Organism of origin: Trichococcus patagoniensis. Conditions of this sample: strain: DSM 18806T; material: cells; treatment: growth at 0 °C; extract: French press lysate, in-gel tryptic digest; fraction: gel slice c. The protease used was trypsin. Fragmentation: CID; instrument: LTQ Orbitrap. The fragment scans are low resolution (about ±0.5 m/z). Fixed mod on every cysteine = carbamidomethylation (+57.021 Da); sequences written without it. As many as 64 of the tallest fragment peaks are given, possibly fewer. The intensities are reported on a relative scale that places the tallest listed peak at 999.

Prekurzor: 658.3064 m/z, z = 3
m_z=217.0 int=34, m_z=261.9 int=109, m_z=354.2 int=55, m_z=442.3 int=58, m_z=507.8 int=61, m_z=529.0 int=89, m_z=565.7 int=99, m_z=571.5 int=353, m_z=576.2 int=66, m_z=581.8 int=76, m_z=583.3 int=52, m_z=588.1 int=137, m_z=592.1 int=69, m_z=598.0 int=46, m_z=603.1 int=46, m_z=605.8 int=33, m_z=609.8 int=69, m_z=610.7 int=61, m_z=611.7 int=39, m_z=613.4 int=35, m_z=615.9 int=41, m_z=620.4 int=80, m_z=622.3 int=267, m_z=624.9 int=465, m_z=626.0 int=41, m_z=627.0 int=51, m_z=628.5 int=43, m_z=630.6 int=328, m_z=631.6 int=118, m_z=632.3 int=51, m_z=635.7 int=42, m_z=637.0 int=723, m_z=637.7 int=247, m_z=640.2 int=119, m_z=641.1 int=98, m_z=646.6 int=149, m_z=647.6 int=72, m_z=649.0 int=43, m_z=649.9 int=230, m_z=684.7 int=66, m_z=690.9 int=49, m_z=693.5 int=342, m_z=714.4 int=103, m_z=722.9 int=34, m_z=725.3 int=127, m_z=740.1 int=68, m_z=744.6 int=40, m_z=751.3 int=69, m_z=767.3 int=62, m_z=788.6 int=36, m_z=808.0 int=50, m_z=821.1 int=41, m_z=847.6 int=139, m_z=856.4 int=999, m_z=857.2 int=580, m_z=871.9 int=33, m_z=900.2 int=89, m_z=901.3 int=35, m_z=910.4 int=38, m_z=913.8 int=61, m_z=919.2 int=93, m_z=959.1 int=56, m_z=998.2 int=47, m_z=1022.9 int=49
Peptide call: M[Oxidation]NPNDHPHGGGEGKSPIGR
Conf.: near certain
Close rivals: none close
Modifications: oxidation on M1
Chemical formula: C80H125N29O28S
Precursor error: +0.2 ppm
Intensity explained: 47%
Bond coverage: 9 of 18
Protein: Large ribosomal subunit protein uL2 (rplB, A0A2T5IPC1)
Protein's organism: Trichococcus patagoniensis
Residues the ladder does not order: M1-N2, N4-D5, G13-K14, S15-R19
Marked peaks: {"261.9": "b(2)", "507.8": "y(11)++", "529.0": "y(5)", "565.7": "b(11)++", "571.5": "y(17)+++", "576.2": "y(12)++", "588.1": "b(5)", "624.9": "y(13)++", "630.6": "b(12)++", "640.2": "y(6)-NH3", "649.9": "b(13)-H2O++", "693.5": "y(14)++", "714.4": "y(7)", "725.3": "b(6)", "808.0": "y(16)++", "856.4": "y(17)++", "900.2": "y(9) or b(18)++", "959.1": "b(8)"}